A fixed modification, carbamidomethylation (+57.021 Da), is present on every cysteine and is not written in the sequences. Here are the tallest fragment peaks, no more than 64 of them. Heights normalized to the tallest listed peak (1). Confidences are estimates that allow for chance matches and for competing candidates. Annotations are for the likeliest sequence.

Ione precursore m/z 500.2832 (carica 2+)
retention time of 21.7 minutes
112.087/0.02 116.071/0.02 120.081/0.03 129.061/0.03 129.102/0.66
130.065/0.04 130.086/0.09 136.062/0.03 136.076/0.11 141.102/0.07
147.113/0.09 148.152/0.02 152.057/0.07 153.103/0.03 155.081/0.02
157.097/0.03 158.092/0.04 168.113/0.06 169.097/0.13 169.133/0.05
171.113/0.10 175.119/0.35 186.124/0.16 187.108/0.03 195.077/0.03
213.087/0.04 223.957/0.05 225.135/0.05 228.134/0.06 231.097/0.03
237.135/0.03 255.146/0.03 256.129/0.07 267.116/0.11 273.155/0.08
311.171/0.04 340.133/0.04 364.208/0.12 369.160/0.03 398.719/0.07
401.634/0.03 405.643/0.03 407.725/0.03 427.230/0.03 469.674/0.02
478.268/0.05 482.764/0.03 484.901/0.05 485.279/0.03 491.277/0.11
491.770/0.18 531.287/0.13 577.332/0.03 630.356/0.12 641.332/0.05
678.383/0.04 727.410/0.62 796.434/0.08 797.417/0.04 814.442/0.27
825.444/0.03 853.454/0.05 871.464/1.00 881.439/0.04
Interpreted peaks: 175.119 is y1 | 531.287 is y4 | 630.356 is y5 | 727.410 is y6 | 364.208 is y6++ | 814.442 is y7 | 407.725 is y7++ | 871.464 is y8 | 186.124 is b2 | 273.155 is b3 | 825.444 is b8 | 158.092 is y1-NH3 | 796.434 is y7-H2O | 797.417 is y7-NH3 | 398.719 is y7-H2O++ | 853.454 is y8-H2O | 427.230 is y8-H2O++ | 168.113 is b2-H2O | 169.097 is b2-NH3 | 255.146 is b3-H2O | 256.129 is b3-NH3 | 491.277 is p-H2O++ | 491.770 is p-NH3++ | 228.134 is internal NL | 311.171 is internal PVN | 112.087 is immonium R-NH3
Assignment: KGSPVNLER
Certainty: 0.99
Elemental formula: C42H74N14O14
Calculated mass: 998.5509 Da
Precursor mass error: +1.0 ppm
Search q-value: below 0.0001
Order not shown by the fragments: N6-E8

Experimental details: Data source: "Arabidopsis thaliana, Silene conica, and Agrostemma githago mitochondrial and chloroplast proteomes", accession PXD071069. Protease used: trypsin. Instrument and fragmentation method: Q Exactive HF, HCD.